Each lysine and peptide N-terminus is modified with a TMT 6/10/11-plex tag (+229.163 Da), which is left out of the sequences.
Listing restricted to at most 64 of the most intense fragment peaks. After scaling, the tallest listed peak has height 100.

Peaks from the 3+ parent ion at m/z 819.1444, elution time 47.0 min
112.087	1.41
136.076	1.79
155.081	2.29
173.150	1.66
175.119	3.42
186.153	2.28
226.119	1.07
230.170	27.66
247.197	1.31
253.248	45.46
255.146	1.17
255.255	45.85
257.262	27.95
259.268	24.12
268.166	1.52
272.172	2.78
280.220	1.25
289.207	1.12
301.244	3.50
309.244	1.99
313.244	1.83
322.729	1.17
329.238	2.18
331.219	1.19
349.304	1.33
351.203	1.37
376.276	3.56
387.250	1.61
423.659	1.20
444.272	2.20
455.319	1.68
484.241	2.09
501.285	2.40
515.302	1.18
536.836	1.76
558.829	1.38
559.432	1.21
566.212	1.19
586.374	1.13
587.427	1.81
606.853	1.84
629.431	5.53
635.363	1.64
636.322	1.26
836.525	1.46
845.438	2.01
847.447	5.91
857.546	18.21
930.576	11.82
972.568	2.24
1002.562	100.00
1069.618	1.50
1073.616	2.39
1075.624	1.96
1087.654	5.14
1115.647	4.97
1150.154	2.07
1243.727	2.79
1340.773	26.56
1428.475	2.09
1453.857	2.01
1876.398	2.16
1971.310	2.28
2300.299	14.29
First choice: KGENDLPGLTDVEKPR - 0.99
Measured neutral mass: 2454.411 Da
Stretches of unproven order: V12-E13
Fragment matches:
112.087	1.41 [R-NH3 immonium]
136.076	1.79 [?]
155.081	2.29 [internal PG]
173.150	1.66 [?]
175.119	3.42 [y1]
186.153	2.28 [?]
226.119	1.07 [?]
230.170	27.66 [whole tag]
247.197	1.31 [?]
253.248	45.46 [?]
255.146	1.17 [y2-NH3]
255.255	45.85 [?]
257.262	27.95 [?]
259.268	24.12 [?]
268.166	1.52 [internal LPG]
272.172	2.78 [y2]
280.220	1.25 [?]
289.207	1.12 [?]
301.244	3.50 [?]
309.244	1.99 [?]
313.244	1.83 [?]
322.729	1.17 [b2++]
329.238	2.18 [?]
331.219	1.19 [?]
349.304	1.33 [?]
351.203	1.37 [?]
376.276	3.56 [?]
387.250	1.61 [b3++]
423.659	1.20 [?]
444.272	2.20 [b4++]
455.319	1.68 [internal KP]
484.241	2.09 [internal PGLTD]
501.285	2.40 [?]
515.302	1.18 [?]
536.836	1.76 [?]
558.829	1.38 [?]
559.432	1.21 [a1]
566.212	1.19 [?]
586.374	1.13 [internal VEK]
587.427	1.81 [b1]
606.853	1.84 [b7++]
629.431	5.53 [y3]
635.363	1.64 [b8++]
636.322	1.26 [?]
836.525	1.46 [?]
845.438	2.01 [?]
847.447	5.91 [?]
857.546	18.21 [y5]
930.576	11.82 [?]
972.568	2.24 [y6]
1002.562	100.00 [b5]
1069.618	1.50 [?]
1073.616	2.39 [y7]
1075.624	1.96 [?]
1087.654	5.14 [a6]
1115.647	4.97 [b6]
1150.154	2.07 [?]
1243.727	2.79 [y9]
1340.773	26.56 [y10]
1428.475	2.09 [?]
1453.857	2.01 [y11]
1876.398	2.16 [?]
1971.310	2.28 [?]
2300.299	14.29 [?]

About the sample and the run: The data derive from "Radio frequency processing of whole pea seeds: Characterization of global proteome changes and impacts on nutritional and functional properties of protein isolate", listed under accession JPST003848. The sample was taken from Lathyrus oleraceus subsp. oleraceus. Sample details: material: seed protein isolate. Protease used: trypsin. Run on Q Exactive.